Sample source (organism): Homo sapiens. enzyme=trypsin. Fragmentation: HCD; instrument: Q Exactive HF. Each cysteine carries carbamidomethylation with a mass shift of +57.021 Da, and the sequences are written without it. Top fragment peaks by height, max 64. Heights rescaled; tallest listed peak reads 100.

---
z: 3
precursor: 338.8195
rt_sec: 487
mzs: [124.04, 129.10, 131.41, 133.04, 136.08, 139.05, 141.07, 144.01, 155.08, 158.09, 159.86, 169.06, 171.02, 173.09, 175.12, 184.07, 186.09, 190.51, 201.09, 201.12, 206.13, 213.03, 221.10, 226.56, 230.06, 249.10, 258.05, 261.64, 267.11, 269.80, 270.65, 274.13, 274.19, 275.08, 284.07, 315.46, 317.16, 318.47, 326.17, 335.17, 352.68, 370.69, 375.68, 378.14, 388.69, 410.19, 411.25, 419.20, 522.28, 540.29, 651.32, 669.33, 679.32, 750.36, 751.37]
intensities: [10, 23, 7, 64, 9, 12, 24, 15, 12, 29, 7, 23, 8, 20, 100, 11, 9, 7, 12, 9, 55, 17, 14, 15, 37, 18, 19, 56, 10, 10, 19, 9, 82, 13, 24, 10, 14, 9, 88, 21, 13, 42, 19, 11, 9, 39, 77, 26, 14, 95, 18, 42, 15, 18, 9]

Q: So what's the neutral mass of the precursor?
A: It comes to 1013.437 Da, via (m/z − 1.00728) × 3.

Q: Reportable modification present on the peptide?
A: No, none.

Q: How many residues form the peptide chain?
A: The peptide is 8 residues long.

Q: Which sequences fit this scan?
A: CNAEEHVR
Conf.: high

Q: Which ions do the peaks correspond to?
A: {"y1": 175.12, "y2": 274.19, "y3": 411.25, "y3++": 206.13, "y4": 540.29, "y4++": 270.65, "y5": 669.33, "y5++": 335.17, "y6++": 370.69, "b2": 275.08, "y1-NH3": 158.09, "y4-H2O": 522.28, "y4-H2O++": 261.64, "y5-H2O": 651.32, "y5-H2O++": 326.17, "y7-NH3++": 419.20, "b2-NH3": 258.05, "a1": 133.04, "AE-CO internal": 173.09, "NA internal": 186.09, "AE internal": 201.09, "EH-H2O internal": 249.10, "EH internal": 267.11}

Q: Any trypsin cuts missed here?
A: Zero missed sites.

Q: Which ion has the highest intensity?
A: At m/z 175.12: y1, corresponding to the last residue (R), charge 1+.

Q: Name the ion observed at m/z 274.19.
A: The peak at m/z 274.19 comes from y2, that is, the last 2 residues (VR), charge 1+.